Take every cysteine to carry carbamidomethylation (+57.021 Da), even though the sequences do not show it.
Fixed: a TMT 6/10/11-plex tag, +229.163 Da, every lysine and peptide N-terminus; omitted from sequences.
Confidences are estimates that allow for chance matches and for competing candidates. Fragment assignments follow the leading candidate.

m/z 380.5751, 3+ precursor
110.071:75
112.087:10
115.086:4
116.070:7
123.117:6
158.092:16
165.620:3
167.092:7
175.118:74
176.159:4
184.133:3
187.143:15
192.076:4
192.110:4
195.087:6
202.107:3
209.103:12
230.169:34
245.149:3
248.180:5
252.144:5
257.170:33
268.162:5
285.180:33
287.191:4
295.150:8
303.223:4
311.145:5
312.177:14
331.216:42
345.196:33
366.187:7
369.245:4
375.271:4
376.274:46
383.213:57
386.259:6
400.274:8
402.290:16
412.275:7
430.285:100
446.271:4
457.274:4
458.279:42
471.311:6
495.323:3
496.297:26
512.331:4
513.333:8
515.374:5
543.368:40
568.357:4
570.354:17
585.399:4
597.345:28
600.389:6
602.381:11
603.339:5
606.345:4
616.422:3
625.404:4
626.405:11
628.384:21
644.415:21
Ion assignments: 175.118 [y1 +R], 312.177 [y2 +H], 383.213 [y3 +A], 192.110 [y3 2+], 496.297 [y4 +I], 597.345 [y5 +T], 331.216 [b1 +T], 430.285 [b2 +V], 543.368 [b3 +I], 644.415 [b4 +T], 158.092 [y1-NH3], 295.150 [y2-NH3], 366.187 [y3-NH3], 412.275 [b2-H2O], 626.405 [b4-H2O], 303.223 [a1], 402.290 [a2], 515.374 [a3], 616.422 [a4], 570.354 [parent 2+], 209.103 [internal-AH], 110.071 [imm. H], 112.087 [imm. R-NH3], 230.169 [whole tag]
Suggested sequence: TVITIAHR, probability 0.55; or TVLTIAHR, probability 0.40
These differ only by I and L, which have the same mass.

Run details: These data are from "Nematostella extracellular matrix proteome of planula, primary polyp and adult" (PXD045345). The sample is from Nematostella vectensis. Conditions of this sample: material: decellularized mesoglea (extracellular matrix). Digestion protease: trypsin. The spectra were recorded on Q Exactive.